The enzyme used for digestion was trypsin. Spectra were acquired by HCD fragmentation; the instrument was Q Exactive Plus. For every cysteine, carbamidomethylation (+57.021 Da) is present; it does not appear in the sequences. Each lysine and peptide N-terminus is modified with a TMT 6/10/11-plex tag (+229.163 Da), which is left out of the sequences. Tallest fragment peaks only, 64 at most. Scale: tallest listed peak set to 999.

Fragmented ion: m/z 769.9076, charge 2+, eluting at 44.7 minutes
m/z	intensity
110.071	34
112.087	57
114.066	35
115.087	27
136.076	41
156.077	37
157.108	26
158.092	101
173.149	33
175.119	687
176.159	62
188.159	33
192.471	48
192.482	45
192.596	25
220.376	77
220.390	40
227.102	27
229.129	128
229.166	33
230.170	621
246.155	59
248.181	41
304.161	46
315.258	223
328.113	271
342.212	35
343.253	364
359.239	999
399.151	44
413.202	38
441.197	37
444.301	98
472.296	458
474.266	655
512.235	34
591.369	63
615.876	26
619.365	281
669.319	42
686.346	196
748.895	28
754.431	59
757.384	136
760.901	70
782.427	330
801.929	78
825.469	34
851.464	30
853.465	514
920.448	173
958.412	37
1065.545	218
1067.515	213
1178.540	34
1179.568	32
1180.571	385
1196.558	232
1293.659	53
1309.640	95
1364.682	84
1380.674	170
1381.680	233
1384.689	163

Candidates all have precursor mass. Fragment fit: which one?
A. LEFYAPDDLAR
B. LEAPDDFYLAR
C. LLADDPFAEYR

LEFYAPDDLAR (A).

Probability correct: 99%
Annotation: 359.239 is y3 | 175.119 is y1 | 474.266 is y4 | 230.170 is intact tag | 853.465 is b5 | 472.296 is b2 | 1180.571 is b8 | 343.253 is b1 | 782.427 is b4 | 619.365 is b3 | 328.113 is PDD internal | 1196.558 is y10 | 315.258 is a1 | 1065.545 is b7 | 1067.515 is y9 | 686.346 is y6 | 920.448 is y8 | 757.384 is y7 | 229.129 is y2-NH3 | 158.092 is y1-NH3 | 444.301 is a2 | 1364.682 is b10 | 760.901 is prec-H2O^2 | 591.369 is a3 | 246.155 is y2 | 754.431 is a4 | 112.087 is immonium R-NH3 | 1293.659 is b9 | 399.151 is APDD internal | 669.319 is y6-NH3 | 136.076 is immonium Y | 441.197 is PDDL internal | 342.212 is y3-NH3 | 1178.540 is y10-H2O | 512.235 is PDDLA internal | 825.469 is a5 | 157.108 is y1-H2O